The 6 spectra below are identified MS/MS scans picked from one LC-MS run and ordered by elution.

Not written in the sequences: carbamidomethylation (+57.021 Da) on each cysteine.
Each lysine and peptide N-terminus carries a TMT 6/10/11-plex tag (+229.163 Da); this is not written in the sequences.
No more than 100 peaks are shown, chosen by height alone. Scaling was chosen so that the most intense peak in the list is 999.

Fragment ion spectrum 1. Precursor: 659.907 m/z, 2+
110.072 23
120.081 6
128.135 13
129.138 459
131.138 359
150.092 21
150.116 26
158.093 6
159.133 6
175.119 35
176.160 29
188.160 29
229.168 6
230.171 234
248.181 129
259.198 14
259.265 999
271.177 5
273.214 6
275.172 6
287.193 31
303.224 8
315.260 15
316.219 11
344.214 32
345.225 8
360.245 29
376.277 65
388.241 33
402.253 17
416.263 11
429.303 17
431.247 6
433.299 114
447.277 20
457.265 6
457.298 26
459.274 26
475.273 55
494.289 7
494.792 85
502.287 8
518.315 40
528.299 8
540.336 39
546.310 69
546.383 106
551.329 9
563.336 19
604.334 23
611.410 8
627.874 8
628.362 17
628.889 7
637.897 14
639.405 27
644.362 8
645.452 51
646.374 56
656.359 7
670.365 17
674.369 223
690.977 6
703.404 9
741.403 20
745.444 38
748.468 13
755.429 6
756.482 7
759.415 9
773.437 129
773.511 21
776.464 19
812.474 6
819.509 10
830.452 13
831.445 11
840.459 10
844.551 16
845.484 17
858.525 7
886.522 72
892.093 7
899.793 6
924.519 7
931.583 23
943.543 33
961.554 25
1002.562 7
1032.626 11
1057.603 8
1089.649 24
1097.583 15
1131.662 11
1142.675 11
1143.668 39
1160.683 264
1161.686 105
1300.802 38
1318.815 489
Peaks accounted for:
y1: 376.28
y2: 433.30
y3: 546.38
y4: 645.45
y5: 773.51
y6: 844.55
y7: 931.58
y8: 1032.63
b1: 287.19
b2: 388.24
b3: 475.27
b4: 546.31
b5: 674.37
b6: 773.44
b7: 886.52
b8: 943.54
y5-NH3: 756.48
b3-H2O: 457.27
b4-H2O: 528.30
b5-H2O: 656.36
b6-H2O: 755.43
a1: 259.20
a2: 360.25
a3: 447.28
a4: 518.32
a5: 646.37
a6: 745.44
a7: 858.53
p: 1318.82
intact tag: 230.17
tag reporter: 128.14
tag reporter: 129.14
tag reporter: 131.14
Candidates:
* GTSAQVLGK: 0.99
Elemental formula: C52[13C]8H105N13[15N]2O17; Calculated mass: 1317.8022 Da; Bonds covered: 8 of 8; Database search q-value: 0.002

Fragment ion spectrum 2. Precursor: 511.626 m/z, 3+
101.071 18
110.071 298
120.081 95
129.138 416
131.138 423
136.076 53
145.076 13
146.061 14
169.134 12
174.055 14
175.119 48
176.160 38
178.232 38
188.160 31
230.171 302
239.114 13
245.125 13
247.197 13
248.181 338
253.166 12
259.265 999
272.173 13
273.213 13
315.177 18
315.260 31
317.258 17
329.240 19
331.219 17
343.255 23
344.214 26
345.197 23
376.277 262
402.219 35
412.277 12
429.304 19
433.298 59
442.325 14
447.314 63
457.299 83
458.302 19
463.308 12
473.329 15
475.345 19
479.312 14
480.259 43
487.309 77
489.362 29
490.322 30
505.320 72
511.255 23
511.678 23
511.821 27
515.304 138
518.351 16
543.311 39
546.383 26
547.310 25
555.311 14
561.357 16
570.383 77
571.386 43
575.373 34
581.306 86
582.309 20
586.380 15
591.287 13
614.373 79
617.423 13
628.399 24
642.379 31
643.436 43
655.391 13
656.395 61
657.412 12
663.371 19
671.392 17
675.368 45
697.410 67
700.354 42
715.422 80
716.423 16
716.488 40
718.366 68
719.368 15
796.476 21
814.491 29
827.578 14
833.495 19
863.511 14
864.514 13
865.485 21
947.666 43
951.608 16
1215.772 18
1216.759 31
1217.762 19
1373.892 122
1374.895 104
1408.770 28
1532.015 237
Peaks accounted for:
y1: 175.12
y4: 480.26
y5: 581.31
y6: 718.37
b1: 345.20
b2: 402.22
b3: 515.30
b4: 614.37
b5: 715.42
b6: 814.49
y2-NH3: 245.13
y6-H2O: 700.35
b5-H2O: 697.41
b6-H2O: 796.48
a3: 487.31
a4: 586.38
Imm-H: 110.07
Imm-F: 120.08
intact tag: 230.17
tag reporter: 129.14
tag reporter: 131.14
y5 isotope: 582.31
b5 isotope: 716.42
y6 isotope: 719.37
Candidates:
* DGIVTVHTAFSR with an M+1 precursor: 0.90
Elemental formula: C65[13C]4H111N18[15N]O20; Calculated mass: 1530.8357 Da; Bonds covered: 9 of 11; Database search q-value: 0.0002

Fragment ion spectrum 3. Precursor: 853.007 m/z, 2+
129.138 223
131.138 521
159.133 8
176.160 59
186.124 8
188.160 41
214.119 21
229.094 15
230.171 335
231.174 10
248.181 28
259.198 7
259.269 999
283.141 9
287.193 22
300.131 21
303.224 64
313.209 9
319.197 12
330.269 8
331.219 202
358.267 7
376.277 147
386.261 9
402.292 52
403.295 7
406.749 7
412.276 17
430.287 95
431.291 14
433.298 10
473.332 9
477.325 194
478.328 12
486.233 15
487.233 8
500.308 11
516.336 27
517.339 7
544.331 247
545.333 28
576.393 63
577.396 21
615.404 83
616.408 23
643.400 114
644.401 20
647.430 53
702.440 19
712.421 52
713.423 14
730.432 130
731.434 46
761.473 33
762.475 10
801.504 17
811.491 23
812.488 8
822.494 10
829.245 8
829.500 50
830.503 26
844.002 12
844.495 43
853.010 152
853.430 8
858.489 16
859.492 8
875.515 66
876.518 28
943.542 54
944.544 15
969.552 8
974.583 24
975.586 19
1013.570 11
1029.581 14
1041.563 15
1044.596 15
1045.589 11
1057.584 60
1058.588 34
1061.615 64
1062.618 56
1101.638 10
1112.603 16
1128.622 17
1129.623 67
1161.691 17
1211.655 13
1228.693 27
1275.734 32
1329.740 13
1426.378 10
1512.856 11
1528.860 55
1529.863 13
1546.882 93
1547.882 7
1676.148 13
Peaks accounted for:
y1: 376.28
y2: 477.33
y3: 576.39
y4: 647.43
y5: 761.47
y6: 875.52
y7: 974.58
y8: 1061.62
b1: 331.22
b2: 430.29
b3: 544.33
b4: 643.40
b5: 730.43
b6: 829.50
b7: 943.54
b8: 1057.58
b9: 1128.62
y1-H2O: 358.27
y6-NH3: 858.49
y8-NH3: 1044.60
b2-H2O: 412.28
b5-H2O: 712.42
b6-H2O: 811.49
a1: 303.22
a2: 402.29
a3: 516.34
a4: 615.40
a5: 702.44
a6: 801.50
p-NH3 2+: 844.00
int(VN-CO): 186.12
int(VN): 214.12
int(NN): 229.09
int(NNA): 300.13
intact tag: 230.17
tag reporter: 129.14
tag reporter: 131.14
intact tag isotope: 231.17
a2 isotope: 403.30
b2 isotope: 431.29
y2 isotope: 478.33
a3 isotope: 517.34
b3 isotope: 545.33
y3 isotope: 577.40
a4 isotope: 616.41
b4 isotope: 644.40
b5-H2O isotope: 713.42
b5 isotope: 731.43
y5 isotope: 762.48
b6-H2O isotope: 812.49
b6 isotope: 830.50
p-NH3 2+ isotope: 844.50
y6-NH3 isotope: 859.49
y6 isotope: 876.52
b7 isotope: 944.54
y7 isotope: 975.59
b8 isotope: 1058.59
y8 isotope: 1062.62
b9 isotope: 1129.62
Candidates:
* TVNVSVNNAVTK with an M+1 precursor: 0.99
Elemental formula: C68[13C]8H132N18[15N]2O23; Calculated mass: 1702.9983 Da; Bonds covered: 11 of 11; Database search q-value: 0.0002

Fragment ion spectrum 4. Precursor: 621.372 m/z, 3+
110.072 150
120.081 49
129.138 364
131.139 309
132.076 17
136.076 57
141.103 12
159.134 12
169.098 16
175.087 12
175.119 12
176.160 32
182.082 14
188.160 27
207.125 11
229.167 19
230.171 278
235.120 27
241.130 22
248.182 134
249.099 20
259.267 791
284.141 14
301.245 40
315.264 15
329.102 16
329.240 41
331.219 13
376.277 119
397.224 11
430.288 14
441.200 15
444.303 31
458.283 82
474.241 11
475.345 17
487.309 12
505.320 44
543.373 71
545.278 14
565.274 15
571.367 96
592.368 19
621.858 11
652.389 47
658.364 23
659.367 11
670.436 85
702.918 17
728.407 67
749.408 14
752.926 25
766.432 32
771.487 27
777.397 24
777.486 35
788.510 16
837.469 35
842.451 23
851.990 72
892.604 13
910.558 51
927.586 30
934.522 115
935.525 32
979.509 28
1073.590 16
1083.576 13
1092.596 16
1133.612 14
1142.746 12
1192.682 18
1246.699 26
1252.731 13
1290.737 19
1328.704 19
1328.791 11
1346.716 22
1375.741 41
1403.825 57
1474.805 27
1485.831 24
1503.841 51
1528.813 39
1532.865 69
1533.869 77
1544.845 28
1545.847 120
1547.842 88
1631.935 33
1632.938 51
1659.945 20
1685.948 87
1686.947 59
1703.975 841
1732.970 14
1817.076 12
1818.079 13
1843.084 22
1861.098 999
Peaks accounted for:
y1: 376.28
y2: 505.32
y3: 652.39
y4: 766.43
y5: 837.47
y6: 934.52
y9: 1290.74
y10: 1403.83
y11: 1532.87
b1: 329.24
b2: 458.28
b3: 571.37
b4: 670.44
b5: 771.49
b6: 927.59
b11: 1485.83
y2-H2O: 487.31
y4-NH3: 749.41
y7-NH3: 1073.59
b6-NH3: 910.56
b9-NH3: 1192.68
a1: 301.25
a2: 430.29
a3: 543.37
p: 1861.10
Imm-F: 120.08
intact tag: 230.17
tag reporter: 129.14
tag reporter: 131.14
y6 isotope: 935.53
y11 isotope: 1533.87
Candidates:
* VEIVTRPANFEK with an M+1 precursor: 0.99
Elemental formula: C79[13C]8H143N19[15N]2O23; Calculated mass: 1860.0875 Da; Bonds covered: 11 of 11; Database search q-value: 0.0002

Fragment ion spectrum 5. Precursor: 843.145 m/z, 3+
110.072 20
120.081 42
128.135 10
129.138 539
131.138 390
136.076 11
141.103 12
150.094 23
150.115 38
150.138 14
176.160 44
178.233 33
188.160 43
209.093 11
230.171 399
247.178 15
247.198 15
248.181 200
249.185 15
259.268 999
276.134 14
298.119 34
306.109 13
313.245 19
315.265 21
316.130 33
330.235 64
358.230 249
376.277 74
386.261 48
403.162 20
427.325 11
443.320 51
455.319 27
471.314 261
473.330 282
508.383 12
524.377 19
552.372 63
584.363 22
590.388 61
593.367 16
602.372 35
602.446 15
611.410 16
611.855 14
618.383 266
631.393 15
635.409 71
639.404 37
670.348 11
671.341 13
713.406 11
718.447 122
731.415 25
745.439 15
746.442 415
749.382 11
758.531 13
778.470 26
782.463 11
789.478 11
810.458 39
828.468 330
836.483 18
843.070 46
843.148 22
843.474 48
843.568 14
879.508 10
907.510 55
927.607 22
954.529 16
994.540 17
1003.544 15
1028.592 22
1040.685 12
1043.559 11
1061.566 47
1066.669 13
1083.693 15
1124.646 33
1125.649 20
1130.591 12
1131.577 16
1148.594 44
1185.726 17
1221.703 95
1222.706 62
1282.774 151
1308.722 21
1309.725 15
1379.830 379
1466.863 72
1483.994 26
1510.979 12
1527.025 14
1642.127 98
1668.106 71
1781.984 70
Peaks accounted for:
y1: 376.28
y2: 473.33
y3: 602.37
y4: 731.42
y5: 828.47
y6: 1185.73
y6 2+: 593.37
y7: 1282.77
y8: 1379.83
y9: 1466.86
y11: 1781.98
b1: 358.23
b2: 471.31
b3: 618.38
b4: 746.44
b6: 1061.57
b7: 1148.59
y2-H2O: 455.32
y3-H2O: 584.36
y4-H2O: 713.41
y5-H2O: 810.46
b6-H2O: 1043.56
b7-H2O: 1130.59
b7-NH3: 1131.58
b12-H2O 2+: 954.53
a1: 330.24
a2: 443.32
a3: 590.39
a4: 718.45
p 3+: 843.15
int(FQ): 276.13
int(W(diox)S): 306.11
int(PW(diox)): 316.13
int(PW(diox)S): 403.16
int(PPK): 552.37
int(SPPK): 639.40
int(PPKPE): 778.47
int(PPKPEE): 907.51
Imm-F: 120.08
intact tag: 230.17
tag reporter: 128.14
tag reporter: 129.14
tag reporter: 131.14
Candidates:
* QLFQPW(diox)SPPKPEEPK: 0.90
Elemental formula: C110[13C]12H186N23[15N]3O31; Calculated mass: 2526.4091 Da; Bonds covered: 13 of 14; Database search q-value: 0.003

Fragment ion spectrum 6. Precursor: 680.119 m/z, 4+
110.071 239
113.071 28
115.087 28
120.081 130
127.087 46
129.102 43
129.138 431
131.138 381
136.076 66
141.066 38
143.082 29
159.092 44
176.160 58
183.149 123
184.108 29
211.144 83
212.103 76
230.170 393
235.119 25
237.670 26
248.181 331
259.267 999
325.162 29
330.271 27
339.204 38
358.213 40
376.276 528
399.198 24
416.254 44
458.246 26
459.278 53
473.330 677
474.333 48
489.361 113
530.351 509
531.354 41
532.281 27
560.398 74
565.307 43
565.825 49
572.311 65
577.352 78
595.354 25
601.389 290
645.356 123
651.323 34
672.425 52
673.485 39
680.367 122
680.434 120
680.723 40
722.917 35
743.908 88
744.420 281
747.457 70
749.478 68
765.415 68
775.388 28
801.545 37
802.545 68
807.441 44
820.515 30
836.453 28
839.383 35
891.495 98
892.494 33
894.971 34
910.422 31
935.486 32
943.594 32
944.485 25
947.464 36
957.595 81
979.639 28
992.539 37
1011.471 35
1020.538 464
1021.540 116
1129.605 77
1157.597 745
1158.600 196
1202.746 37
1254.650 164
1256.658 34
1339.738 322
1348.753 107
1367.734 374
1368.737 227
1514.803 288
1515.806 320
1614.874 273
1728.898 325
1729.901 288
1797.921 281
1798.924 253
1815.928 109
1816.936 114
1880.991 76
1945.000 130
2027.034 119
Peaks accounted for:
y1: 376.28
y2: 473.33
y3: 530.35
y4: 601.39
y5: 672.43
y19 2+: 1129.61
b2: 459.28
b3: 645.36
b4: 744.42
b5: 891.50
b6: 1020.54
b7: 1157.60
b8: 1254.65
b9: 1367.73
b10: 1514.80
b11 2+: 807.44
b12: 1728.90
b13: 1815.93
b13-H2O: 1797.92
b16-H2O: 2027.03
a6: 992.54
a9: 1339.74
int(AA-CO): 115.09
int(AA): 143.08
int(PI-CO): 183.15
int(PI): 211.14
int(HP): 235.12
int(PIF): 358.21
int(PIFVN(deam)): 572.31
Imm-H: 110.07
Imm-F: 120.08
Imm-W: 159.09
intact tag: 230.17
tag reporter: 129.14
tag reporter: 131.14
y2 isotope: 474.33
y3 isotope: 531.35
b5 isotope: 892.49
b6 isotope: 1021.54
b7 isotope: 1158.60
b9 isotope: 1368.74
b10 isotope: 1515.81
b12 isotope: 1729.90
b13-H2O isotope: 1798.92
b13 isotope: 1816.94
Candidates:
* QTWVFEHPIFVN(deam)SAGTAAGPK with an M+1 precursor: 0.85
* another sequence or form: 0.15
Elemental formula: C121[13C]8H192N28[15N]2O34; Calculated mass: 2715.4426 Da; Bonds covered: 17 of 20

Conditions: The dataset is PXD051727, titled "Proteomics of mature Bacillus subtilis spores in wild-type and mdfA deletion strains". Material from Bacillus subtilis PY79 was analysed. Conditions of this sample: strain: PY79; material: mature spores; extract: high pH reversed-phase peptide fraction; fraction: 6. The peptides result from digestion with trypsin. For these measurements the instrument was Orbitrap Fusion.